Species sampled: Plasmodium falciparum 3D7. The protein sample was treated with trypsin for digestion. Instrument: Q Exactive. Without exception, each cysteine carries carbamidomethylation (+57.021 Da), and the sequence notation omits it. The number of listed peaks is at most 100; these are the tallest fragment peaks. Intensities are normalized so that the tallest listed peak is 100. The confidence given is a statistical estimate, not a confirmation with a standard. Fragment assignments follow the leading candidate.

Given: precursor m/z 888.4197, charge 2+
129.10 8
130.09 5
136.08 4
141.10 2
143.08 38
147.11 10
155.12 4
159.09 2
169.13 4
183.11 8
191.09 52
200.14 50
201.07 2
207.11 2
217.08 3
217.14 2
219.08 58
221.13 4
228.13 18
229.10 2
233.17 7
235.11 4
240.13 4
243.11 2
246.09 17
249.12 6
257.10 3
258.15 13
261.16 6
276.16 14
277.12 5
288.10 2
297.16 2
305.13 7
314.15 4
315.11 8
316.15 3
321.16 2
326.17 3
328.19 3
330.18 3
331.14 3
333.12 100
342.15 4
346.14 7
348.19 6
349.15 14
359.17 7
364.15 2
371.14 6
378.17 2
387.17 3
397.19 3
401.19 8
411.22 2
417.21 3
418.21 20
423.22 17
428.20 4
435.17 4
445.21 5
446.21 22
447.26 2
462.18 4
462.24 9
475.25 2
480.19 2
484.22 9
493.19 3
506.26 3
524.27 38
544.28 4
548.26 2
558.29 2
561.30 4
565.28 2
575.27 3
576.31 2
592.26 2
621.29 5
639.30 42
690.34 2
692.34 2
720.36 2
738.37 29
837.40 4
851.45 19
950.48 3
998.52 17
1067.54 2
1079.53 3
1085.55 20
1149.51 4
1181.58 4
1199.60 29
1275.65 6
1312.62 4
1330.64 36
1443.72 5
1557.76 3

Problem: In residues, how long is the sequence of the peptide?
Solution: 15 residues long.

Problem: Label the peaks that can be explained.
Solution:
ion	m/z
b3	333.12
b2	219.08
a2	191.09
internal NI-CO	200.14
y5	639.30
y4	524.27
y11	1330.64
y6	738.37
y10	1199.60
b4	446.21
y9	1085.55
a4	418.21
y7	851.45
internal NI	228.13
y3	423.22
y8	998.52
internal MN	246.09
internal NSF	349.15
y2	276.16
y2-H2O	258.15
y1	147.11
internal NSFL	462.24
y1-H2O	129.10
b3-H2O	315.11
a3	305.13
internal MNI	359.17
internal FL-CO	233.17
internal DTF-H2O	346.14
internal SFL	348.19
internal TF	249.12
internal FL	261.16
y12	1443.72
internal FE	277.12
y1-NH3	130.09
y5-H2O	621.29
b4-H2O	428.20
internal SF	235.11
internal TF-CO	221.13
y11-H2O	1312.62
y10-H2O	1181.58
internal VDT	316.15
internal LVD	328.19
internal DT	217.08
internal DTFE	493.19
internal SFL-H2O	330.18
y4-H2O	506.26
internal NSF-H2O	331.14
y13	1557.76
internal TFE	378.17
internal FLVD	475.25
internal SFLV	447.26
internal SF-CO	207.11
internal DTF	364.15
internal MNSF	480.19
b2-H2O	201.07
y6-H2O	720.36
y9-H2O	1067.54

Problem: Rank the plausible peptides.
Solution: SMNIMNSFLVDTFEK, high

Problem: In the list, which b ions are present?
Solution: b2, b3 and b4.

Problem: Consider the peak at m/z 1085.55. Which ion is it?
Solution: m/z: 1085.55 | Ion: y9 | Description: the last 9 residues (SFLVDTFEK), charge 1+